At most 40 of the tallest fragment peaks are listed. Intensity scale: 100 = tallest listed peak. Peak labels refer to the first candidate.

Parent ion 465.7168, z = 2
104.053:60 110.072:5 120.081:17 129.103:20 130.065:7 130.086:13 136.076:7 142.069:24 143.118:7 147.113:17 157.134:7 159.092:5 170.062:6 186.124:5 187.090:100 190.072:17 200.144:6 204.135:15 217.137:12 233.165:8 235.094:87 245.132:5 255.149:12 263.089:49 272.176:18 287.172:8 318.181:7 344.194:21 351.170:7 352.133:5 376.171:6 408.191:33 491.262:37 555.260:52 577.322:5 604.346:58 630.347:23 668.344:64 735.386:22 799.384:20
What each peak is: {"y1": 147.113, "y2": 204.135, "y3": 351.170, "y4": 408.191, "y5": 555.260, "y6": 668.344, "y7": 799.384, "b2": 263.089, "b3": 376.171, "y1-H2O": 129.103, "y1-NH3": 130.086, "y2-H2O": 186.124, "y3-CH4SO": 287.172, "y4-CH4SO": 344.194, "y5-CH4SO": 491.262, "y6-CH4SO": 604.346, "y7-CH4SO": 735.386, "a2": 235.094, "int ML-CO": 217.137, "int ML": 245.132, "int LFG": 318.181, "int FGM(+15.99)": 352.133, "Imm-M": 104.053, "Imm-F": 120.081}
Best candidate: MMLFGM(+15.99)GK
Est. probability: 0.99
Modified residues: oxidation on M6 | Theoretical neutral mass: 929.4173 Da | Precursor mass error: +1.9 ppm | Source protein: Cytochrome P450 1A2 (CYP1A2, P05177) | Position in protein: 448-455 | Precursor neutral mass: 929.419 Da

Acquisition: Species of origin: Homo sapiens. Protease for the digest: trypsin. The method of fragmentation was HCD.